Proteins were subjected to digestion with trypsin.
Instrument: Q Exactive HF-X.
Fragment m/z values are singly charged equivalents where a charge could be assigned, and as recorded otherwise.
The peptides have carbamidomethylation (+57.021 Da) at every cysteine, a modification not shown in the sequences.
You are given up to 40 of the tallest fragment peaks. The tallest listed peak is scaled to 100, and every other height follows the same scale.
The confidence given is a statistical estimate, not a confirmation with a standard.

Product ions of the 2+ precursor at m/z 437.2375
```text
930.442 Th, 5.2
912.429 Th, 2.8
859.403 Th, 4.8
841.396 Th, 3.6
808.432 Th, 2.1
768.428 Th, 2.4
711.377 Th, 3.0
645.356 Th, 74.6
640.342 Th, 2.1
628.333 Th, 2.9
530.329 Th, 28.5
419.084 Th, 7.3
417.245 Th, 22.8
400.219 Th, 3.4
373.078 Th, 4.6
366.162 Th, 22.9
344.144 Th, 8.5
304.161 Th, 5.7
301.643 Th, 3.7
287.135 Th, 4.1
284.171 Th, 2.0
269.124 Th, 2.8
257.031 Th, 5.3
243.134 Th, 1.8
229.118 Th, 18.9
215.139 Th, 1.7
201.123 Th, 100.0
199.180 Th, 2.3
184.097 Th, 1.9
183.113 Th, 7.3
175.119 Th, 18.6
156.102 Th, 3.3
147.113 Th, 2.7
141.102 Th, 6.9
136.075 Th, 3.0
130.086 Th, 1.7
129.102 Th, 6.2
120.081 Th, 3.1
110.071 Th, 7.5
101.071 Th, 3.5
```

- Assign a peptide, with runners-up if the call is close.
  1. DLDIIER, 90%

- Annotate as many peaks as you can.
  - 175.119: y1
- 304.161: y2
- 417.245: y3
- 530.329: y4
- 645.356: y5
- 229.118: b2
- 344.144: b3
- 287.135: y2-NH3
- 400.219: y3-NH3
- 628.333: y5-NH3
- 201.123: a2
- 215.139: int IE-CO
- 243.134: int IE

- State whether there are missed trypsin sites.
  No missed sites.

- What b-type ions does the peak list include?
  b2 and b3.

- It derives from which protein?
  Collagen triple helix repeat-containing protein 1 (cthrc1.S, A0A1L8FTQ1), residues 36 to 42 (not unique: other genes encoding it, 1).